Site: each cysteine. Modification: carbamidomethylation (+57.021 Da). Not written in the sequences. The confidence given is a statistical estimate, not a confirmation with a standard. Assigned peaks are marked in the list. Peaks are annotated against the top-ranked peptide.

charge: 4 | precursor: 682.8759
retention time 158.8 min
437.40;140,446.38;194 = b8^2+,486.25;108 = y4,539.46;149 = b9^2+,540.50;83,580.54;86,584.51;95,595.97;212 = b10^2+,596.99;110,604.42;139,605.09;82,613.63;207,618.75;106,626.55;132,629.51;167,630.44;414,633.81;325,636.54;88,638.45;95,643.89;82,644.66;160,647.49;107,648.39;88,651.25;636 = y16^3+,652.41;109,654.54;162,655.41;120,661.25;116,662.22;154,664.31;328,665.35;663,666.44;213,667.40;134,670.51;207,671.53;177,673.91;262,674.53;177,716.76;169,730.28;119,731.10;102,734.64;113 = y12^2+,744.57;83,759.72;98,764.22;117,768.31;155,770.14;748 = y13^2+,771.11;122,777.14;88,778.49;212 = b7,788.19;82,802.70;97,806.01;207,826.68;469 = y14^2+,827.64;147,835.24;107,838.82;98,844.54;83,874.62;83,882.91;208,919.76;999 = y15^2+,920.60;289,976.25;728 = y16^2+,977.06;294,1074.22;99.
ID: QKPIDPVIWLADWLLENNPNKPK
Conf.: 0.90
Elemental formula: C128H198N32O34 | Theoretical neutral mass: 2727.4748 Da | Precursor error: -0.1 ppm | Backbone bonds with an ion: 6 of 22 | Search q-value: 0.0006 | Measured neutral mass: 2727.474 Da

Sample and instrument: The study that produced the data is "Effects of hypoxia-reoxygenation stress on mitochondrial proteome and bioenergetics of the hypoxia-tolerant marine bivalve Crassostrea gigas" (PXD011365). The sample is from Magallana gigas. Recorded for this sample: material: gill mitochondria; extract: phosphoprotein-enriched mitochondrial proteins. Protease used: trypsin. Fragmented using CID. Fragments were measured at unit resolution, so match them within 0.5 m/z.